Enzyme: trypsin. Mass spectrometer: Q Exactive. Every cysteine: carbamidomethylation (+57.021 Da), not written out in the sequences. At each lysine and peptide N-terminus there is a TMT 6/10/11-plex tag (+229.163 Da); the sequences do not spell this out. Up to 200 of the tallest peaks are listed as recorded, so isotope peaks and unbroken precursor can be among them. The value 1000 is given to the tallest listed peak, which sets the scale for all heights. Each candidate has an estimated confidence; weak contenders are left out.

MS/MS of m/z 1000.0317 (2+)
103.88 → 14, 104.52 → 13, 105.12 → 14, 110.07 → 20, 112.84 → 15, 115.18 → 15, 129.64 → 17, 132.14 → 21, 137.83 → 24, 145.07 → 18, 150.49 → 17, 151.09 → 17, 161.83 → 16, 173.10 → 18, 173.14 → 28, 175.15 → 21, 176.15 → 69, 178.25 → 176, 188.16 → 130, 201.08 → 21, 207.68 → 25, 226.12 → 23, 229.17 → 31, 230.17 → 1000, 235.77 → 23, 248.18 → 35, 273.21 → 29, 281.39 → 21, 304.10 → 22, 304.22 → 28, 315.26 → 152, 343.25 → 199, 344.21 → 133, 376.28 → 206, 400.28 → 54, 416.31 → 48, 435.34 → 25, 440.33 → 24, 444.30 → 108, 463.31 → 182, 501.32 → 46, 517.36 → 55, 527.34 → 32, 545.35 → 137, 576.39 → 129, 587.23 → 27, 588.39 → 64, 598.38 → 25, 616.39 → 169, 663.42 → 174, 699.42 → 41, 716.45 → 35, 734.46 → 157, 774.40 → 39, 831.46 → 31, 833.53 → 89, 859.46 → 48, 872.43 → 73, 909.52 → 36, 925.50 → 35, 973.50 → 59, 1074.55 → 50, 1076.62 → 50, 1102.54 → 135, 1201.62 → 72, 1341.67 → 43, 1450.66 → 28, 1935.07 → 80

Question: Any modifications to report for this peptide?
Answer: Yes, the peptide carries oxidation on M5.

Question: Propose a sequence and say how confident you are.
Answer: LTTAM(+15.99)CNEVASLSK
Match confidence: 99%

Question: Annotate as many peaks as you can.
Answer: {"230.17": "tag ion", "315.26": "a1", "343.25": "b1", "376.28": "y1", "416.31": "a2", "444.30": "b2", "463.31": "y2", "517.36": "a3", "527.34": "b3-H2O", "545.35": "b3", "576.39": "y3", "588.39": "a4", "598.38": "b4-H2O", "616.39": "b4", "663.42": "y4", "699.42": "b5-CH4SO", "716.45": "y5-H2O", "734.46": "y5", "833.53": "y6", "859.46": "b6-CH4SO", "973.50": "b7-CH4SO", "1076.62": "y8", "1102.54": "b8-CH4SO", "1201.62": "b9-CH4SO"}

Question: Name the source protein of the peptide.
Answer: Protein NOXP20 (FAM114A1, Q8IWE2), residues 489 to 502.

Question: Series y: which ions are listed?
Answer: y1, y2, y3, y4, y5, y6 and y8.

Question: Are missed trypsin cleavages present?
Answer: No missed cleavages.